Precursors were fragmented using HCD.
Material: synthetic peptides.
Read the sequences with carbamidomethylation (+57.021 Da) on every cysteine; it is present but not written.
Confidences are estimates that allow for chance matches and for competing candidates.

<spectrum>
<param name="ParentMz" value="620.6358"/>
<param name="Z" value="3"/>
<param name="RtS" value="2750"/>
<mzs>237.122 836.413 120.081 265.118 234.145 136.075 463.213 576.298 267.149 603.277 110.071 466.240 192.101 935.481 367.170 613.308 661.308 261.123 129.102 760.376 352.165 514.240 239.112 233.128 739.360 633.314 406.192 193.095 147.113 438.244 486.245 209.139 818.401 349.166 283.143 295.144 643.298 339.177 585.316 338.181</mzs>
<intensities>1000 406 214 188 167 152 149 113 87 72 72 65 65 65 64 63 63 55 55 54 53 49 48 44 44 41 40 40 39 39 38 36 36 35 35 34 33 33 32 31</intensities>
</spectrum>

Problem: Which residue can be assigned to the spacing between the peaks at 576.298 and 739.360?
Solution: The match is tyrosine (Y): gap 163.062, residue mass 163.063.

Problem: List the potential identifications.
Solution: {"TYFFGATHVPYLGGDSK": "secure, 99%"}

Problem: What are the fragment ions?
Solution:
  147.113 y1
  234.145 y2
  406.192 y4
  463.213 y5
  576.298 y6
  739.360 y7
  836.413 y8
  935.481 y9
  265.118 b2
  129.102 y1-18
  818.401 y8-18
  237.122 a2
  233.128 internal PY-28
  239.112 internal TH
  261.123 internal PY
  267.149 internal FF-28
  295.144 internal FF
  338.181 internal THV
  352.165 internal FFG
  367.170 internal GATH
  603.277 internal PYLGGD
  110.071 imm H
  120.081 imm F
  136.075 imm Y

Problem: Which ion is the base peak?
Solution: m/z 237.122: a2, the first 2 residues (TY), charge 1+, minus CO.

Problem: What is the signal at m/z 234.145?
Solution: m/z 234.145 is y2: the last 2 residues (SK), charge 1+.